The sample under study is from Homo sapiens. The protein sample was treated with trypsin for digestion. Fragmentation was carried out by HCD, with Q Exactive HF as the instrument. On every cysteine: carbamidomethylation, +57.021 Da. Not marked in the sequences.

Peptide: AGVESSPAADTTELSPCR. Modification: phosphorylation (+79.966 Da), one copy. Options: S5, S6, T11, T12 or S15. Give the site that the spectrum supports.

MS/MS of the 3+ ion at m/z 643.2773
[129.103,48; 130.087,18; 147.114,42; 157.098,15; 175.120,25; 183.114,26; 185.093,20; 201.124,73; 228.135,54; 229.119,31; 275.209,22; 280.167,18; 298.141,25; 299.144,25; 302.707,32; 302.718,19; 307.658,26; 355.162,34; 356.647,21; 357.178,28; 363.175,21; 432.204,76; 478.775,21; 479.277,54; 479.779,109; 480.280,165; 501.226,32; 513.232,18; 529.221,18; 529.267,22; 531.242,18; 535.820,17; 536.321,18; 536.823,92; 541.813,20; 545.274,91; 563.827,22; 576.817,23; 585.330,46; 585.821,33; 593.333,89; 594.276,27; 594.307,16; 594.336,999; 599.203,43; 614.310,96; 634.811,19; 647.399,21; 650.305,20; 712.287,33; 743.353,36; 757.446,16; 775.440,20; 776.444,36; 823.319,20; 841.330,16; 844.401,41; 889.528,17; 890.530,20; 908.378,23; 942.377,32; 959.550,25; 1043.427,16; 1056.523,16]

For y(5)²⁺ at 356.647, y(4) at 599.203 and y(5) at 712.287, S15 gives a match and placement on T12 gives none. y(4) at 599.203, y(5) at 712.287 and y(7) at 942.377 can be explained by S15 but not by T11. Putting the modification on S15 matches y(4) at 599.203, y(5) at 712.287 and y(7) at 942.377; putting it on S6 does not. The residue carrying it is S15: AGVESSPAADTTELS[Phospho]PCR.

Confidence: 99%
Peak annotations:
y(1)	175.120
b(3)	228.135
y(5)-H3PO4²⁺	307.658
internal PAAD	355.162
y(5)²⁺	356.647
b(4)	357.178
y(3)	432.204
y(4)-H3PO4	501.226
b(6)-H2O	513.232
b(6)	531.242
y(4)	599.203
y(5)-H3PO4	614.310
y(12)-H3PO4²⁺	650.305
y(5)	712.287
y(6)-H3PO4	743.353
y(6)-H2O	823.319
y(6)	841.330
y(7)-H3PO4	844.401
y(7)	942.377
y(8)	1043.427